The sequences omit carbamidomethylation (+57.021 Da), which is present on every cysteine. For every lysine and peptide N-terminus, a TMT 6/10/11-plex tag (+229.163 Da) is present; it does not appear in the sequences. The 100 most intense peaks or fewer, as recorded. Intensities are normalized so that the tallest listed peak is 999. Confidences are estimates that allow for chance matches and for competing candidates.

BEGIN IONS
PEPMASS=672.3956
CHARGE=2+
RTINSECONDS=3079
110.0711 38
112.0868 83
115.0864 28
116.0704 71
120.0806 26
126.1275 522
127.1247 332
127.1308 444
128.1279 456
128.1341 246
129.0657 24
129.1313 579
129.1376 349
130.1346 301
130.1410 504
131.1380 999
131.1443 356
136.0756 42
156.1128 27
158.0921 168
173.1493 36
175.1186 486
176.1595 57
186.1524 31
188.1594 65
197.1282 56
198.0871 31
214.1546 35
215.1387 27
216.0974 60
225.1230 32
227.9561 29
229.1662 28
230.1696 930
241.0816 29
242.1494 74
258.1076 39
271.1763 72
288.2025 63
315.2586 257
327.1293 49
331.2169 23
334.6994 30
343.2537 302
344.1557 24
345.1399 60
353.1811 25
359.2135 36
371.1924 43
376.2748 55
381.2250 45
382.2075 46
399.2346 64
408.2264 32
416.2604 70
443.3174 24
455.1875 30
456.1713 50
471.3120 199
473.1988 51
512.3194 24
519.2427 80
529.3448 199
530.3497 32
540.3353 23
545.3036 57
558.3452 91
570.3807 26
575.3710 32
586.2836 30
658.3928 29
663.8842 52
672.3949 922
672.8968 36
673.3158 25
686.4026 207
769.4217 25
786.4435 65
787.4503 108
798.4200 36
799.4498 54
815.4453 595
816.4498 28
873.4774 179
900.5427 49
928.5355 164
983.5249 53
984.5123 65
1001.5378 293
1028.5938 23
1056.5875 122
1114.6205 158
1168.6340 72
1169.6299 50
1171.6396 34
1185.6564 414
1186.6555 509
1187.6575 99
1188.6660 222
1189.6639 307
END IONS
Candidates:
1. IQSQEIQIR - 99%
Calculated mass: 1342.7772 Da | Explained intensity: 78% | Bonds covered: 8 of 8 | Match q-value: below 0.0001 | From protein: Dynein heavy chain, cytoplasmic (Dhc64C, P37276) | Organism: Drosophila melanogaster
Assignments: {"175.1186": "y1", "288.2025": "y2", "416.2604": "y3", "529.3448": "y4", "658.3928": "y5", "786.4435": "y6", "873.4774": "y7", "1001.5378": "y8", "343.2537": "b1", "471.3120": "b2", "558.3452": "b3", "686.4026": "b4", "815.4453": "b5", "928.5355": "b6", "1056.5875": "b7", "158.0921": "y1-NH3", "271.1763": "y2-NH3", "399.2346": "y3-NH3", "512.3194": "y4-NH3", "769.4217": "y6-NH3", "983.5249": "y8-H2O", "984.5123": "y8-NH3", "540.3353": "b3-H2O", "798.4200": "b5-NH3", "315.2586": "a1", "443.3174": "a2", "787.4503": "a5", "1028.5938": "a7", "663.8842": "precursor-NH3^2+", "672.3949": "precursor^2+", "198.0871": "internal QS-H2O", "214.1546": "internal IQ-CO", "216.0974": "internal QS", "242.1494": "internal IQ", "258.1076": "internal QE", "327.1293": "internal SQE-H2O", "344.1557": "internal QSQ", "345.1399": "internal SQE", "353.1811": "internal QEI-H2O", "371.1924": "internal QEI", "473.1988": "internal QSQE", "112.0868": "R-NH3 immonium", "230.1696": "intact tag", "126.1275": "tag reporter", "127.1247": "tag reporter", "127.1308": "tag reporter", "128.1279": "tag reporter", "128.1341": "tag reporter", "129.1313": "tag reporter", "129.1376": "tag reporter", "130.1346": "tag reporter", "130.1410": "tag reporter", "131.1380": "tag reporter", "131.1443": "tag reporter", "530.3497": "y4 13C", "672.8968": "precursor^2+ 13C", "816.4498": "b5 13C"}

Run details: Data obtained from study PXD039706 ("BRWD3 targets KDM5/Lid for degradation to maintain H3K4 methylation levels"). Taxon: Drosophila melanogaster. Conditions of this sample: material: embryos; time: 18-24 h after egg laying; extract: anti-HA immunoprecipitation; mixed conditions: BRWD3-HA IP and Oregon-R control IP, 3 replicates each. The peptides result from digestion with trypsin. Instrument used: Orbitrap Fusion. Fragmentation used: HCD.